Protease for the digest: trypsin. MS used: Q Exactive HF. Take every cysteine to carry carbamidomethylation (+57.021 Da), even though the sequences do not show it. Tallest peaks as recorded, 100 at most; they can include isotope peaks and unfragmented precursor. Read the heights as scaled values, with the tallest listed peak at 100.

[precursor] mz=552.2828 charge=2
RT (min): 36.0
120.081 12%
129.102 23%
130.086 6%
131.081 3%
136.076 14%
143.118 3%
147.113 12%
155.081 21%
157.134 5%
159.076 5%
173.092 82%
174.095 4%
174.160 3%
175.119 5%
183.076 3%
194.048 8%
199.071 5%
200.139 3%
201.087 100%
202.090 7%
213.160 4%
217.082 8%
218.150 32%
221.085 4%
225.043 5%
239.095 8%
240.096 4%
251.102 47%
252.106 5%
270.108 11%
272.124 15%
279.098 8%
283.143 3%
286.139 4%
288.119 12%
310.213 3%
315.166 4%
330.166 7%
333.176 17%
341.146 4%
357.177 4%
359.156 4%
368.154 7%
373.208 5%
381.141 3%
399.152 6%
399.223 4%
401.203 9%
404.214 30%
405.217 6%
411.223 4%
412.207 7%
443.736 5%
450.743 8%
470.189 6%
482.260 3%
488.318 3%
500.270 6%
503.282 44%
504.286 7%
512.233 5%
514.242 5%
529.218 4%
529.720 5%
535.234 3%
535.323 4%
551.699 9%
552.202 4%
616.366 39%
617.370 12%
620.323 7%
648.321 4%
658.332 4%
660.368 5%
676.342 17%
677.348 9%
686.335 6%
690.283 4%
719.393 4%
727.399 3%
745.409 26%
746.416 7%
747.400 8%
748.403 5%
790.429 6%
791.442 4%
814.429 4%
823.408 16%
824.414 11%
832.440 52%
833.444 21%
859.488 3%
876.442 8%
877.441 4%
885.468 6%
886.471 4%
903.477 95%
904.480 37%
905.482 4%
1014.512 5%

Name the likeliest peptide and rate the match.
AEASEIVADAK
How sure: very strong, 99%
Close rivals: none

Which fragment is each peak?
- 129.102: y1-H2O
- 130.086: y1-NH3
- 131.081: int. AS-CO
- 147.113: y1
- 159.076: int. AS
- 173.092: a2
- 174.095: a2 M+1
- 183.076: b2-H2O
- 199.071: int. SE-H2O
- 200.139: y2-H2O
- 201.087: b2
- 202.090: b2 M+1
- 213.160: int. IV
- 217.082: int. SE
- 218.150: y2
- 270.108: int. EAS-H2O
- 272.124: b3
- 286.139: int. VAD
- 288.119: int. EAS
- 315.166: y3-H2O
- 330.166: int. SEI
- 333.176: y3
- 341.146: b4-H2O
- 357.177: int. VADA
- 359.156: b4
- 373.208: y7++
- 399.223: int. IVAD
- 401.203: int. ASEI
- 404.214: y4
- 405.217: y4 M+1
- 470.189: b5-H2O
- 503.282: y5
- 504.286: y5 M+1
- 616.366: y6
- 617.370: y6 M+1
- 727.399: y7-H2O
- 745.409: y7
- 746.416: y7 M+1
- 814.429: y8-H2O
- 832.440: y8
- 833.444: y8 M+1
- 885.468: y9-H2O
- 886.471: y9-H2O M+1
- 903.477: y9
- 904.480: y9 M+1
- 905.482: y9 M+2
- 1014.512: y10-H2O

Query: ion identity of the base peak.
m/z 201.087 represents b2, namely the first 2 residues (AE), charge 1+.

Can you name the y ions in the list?
y1, y2, y3, y4, y5, y6, y7, y8 and y9.

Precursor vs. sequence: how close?
m/z calculated: 552.2826. Resulting error: +0.4 ppm.